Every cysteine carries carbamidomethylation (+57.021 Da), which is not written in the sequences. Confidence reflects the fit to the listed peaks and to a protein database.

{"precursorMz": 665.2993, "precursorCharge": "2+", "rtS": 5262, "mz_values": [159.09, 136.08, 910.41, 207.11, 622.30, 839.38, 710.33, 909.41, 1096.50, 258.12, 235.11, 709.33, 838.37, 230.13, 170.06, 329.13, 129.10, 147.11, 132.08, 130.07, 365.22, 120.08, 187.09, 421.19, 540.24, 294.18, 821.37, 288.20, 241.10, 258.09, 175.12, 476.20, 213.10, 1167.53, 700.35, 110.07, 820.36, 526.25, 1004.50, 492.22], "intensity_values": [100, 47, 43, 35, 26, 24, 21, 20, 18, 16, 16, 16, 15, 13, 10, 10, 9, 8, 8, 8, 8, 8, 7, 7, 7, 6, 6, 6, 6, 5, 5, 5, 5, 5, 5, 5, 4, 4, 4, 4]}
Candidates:
1. YAWAESPCAFK (prob. 99%)
Mods: only the fixed ones
Elemental formula: C62H84N14O17S
Calculated mass: 1328.5860 Da
Backbone bonds with an ion: 8 of 10
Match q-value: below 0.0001
Order not fixed by the main ion series: Y1-A2, P7-C8
Interpreted peaks:
y1 147.11
y2 294.18
y3 365.22
y5 622.30
y6 709.33
y7 838.37
y8 909.41
b2 235.11
b3 421.19
b4 492.22
y1-H2O 129.10
y7-H2O 820.36
a2 207.11
internal AW-CO 230.13
internal PC 258.09
internal AW 258.12
internal PCA 329.13
internal PCAF 476.20
Imm-F 120.08
Imm-Y 136.08
Imm-W 159.09

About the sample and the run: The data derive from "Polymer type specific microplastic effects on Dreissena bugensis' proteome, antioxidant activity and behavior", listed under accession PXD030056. In terms of species, the sample is from Dreissena rostriformis bugensis. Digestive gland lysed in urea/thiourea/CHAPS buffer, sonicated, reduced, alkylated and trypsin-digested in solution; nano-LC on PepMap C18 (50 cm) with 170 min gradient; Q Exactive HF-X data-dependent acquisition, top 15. Recorded for this sample: material: digestive gland. Enzymatic digestion was performed using trypsin. Note that the instrument was Q Exactive HF-X.